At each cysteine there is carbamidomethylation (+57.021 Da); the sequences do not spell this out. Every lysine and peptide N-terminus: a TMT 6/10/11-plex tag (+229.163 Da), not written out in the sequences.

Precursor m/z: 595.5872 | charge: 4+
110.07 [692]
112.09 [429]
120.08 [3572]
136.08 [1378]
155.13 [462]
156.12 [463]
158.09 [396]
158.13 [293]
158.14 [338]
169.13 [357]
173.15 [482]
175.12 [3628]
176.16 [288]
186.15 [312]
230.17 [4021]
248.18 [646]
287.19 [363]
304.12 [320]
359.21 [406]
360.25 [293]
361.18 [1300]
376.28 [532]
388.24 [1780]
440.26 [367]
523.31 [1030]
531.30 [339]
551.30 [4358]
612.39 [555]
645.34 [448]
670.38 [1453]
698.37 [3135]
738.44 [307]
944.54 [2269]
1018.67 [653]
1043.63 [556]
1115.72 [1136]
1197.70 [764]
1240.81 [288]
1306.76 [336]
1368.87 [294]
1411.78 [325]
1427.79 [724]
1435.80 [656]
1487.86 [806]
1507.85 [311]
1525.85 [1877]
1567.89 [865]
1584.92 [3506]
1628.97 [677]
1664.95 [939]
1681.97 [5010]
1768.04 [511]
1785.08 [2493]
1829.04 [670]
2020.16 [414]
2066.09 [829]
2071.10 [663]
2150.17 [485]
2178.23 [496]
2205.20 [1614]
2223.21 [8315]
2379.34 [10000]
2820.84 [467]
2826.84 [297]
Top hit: GTYFPPGKEPKEGER
Confidence: 99%
Lower-ranked matches: none in contention
Molecular formula: C100[13C]12H174N23[15N]3O30; Calculated mass: 2378.3203 Da; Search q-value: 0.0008; Protein's organism: Homo sapiens; Order not shown by the fragments: G7-K8, P10-E12, G13-E14
Annotation:
y_1: 175.12
y_3: 361.18
y_6: 944.54
y_9: 1487.86
y_10: 1584.92
y_11: 1681.97
y_12: 1829.04
b_1: 287.19
b_2: 388.24
b_3: 551.30
b_4: 698.37
b_8: 1306.76
b_9: 1435.80
y_1-NH3: 158.09
y_10-NH3: 1567.89
y_11-NH3: 1664.95
a_2: 360.25
a_3: 523.31
a_4: 670.38
parent: 2379.34
int(PPGKE): 738.44
immonium R-NH3: 112.09
immonium F: 120.08
immonium Y: 136.08
cleaved tag: 230.17

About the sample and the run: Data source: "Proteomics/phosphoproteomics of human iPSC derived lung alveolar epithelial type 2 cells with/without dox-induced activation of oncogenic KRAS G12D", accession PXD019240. Taxonomy: Homo sapiens. Experimental condition: strain: iPSC line with NKX2-1 GFP and SFTPC tdTomato reporters; material: iPSC-derived alveolar epithelial type 2 cells; genotype: doxycycline-inducible KRAS G12D in AAVS1; extract: whole proteome; tmt mix: doxycycline vs vehicle. Enzyme used for proteolysis: trypsin. The mass spectrometer was Q Exactive HF-X. Peaks come from MaxQuant's processed lists, in which most multiply charged fragments are given as 1+.